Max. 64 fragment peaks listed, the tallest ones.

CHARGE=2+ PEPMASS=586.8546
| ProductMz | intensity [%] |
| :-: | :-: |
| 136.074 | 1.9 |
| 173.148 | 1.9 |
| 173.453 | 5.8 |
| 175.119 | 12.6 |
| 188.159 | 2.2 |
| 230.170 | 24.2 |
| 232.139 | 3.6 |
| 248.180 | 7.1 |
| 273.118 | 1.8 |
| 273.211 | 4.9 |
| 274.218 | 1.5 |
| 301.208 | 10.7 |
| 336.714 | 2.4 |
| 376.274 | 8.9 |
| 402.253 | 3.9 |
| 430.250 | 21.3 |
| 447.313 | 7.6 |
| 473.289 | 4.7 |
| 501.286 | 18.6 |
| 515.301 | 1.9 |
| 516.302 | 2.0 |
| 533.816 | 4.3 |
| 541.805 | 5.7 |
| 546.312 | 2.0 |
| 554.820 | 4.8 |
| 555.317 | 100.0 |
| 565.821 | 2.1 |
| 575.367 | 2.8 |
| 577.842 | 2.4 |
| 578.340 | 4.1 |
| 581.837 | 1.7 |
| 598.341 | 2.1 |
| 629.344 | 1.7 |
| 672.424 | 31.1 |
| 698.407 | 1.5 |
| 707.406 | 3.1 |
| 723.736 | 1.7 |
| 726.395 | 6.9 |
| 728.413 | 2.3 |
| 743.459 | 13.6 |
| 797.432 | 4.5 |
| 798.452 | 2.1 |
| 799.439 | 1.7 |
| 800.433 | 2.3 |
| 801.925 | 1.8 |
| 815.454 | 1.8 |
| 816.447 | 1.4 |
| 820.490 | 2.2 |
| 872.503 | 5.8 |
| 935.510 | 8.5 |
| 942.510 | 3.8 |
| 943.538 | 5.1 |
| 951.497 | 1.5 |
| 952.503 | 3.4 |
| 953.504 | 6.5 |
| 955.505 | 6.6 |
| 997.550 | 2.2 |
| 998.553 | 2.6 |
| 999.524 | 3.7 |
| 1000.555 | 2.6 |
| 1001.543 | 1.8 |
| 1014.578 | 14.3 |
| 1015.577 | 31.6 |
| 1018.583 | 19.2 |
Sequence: [TMT6plex]-AEAPQAK[TMT6plex] [secure, 99%]
Elemental formula: C46[13C]8H91N11[15N]2O15
Mass error: -1.7 ppm
Matched intensity: 38%
Bonds covered: 6 of 6
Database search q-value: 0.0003
Measured neutral mass: 1171.695 Da
Annotated peaks:
cleaved tag: 230.170
a1: 273.211
b1: 301.208
y4++: 336.714
y1: 376.274
a2: 402.253
b2: 430.250
y2: 447.313
a3: 473.289
b3: 501.286
y3: 575.367
p-H2O++: 577.842
p-NH3++: 578.340
b4: 598.341
y4: 672.424
a5: 698.407
b5: 726.395
y5: 743.459
b6: 797.432
y6: 872.503

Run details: Sampled organism(s): Arabidopsis thaliana. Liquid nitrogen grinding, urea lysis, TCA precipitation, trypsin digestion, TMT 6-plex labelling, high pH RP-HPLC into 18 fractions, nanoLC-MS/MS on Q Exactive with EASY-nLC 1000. Sample details: material: seedling. Proteins were cut into peptides with trypsin. Which instrument and fragmentation? Q Exactive and HCD.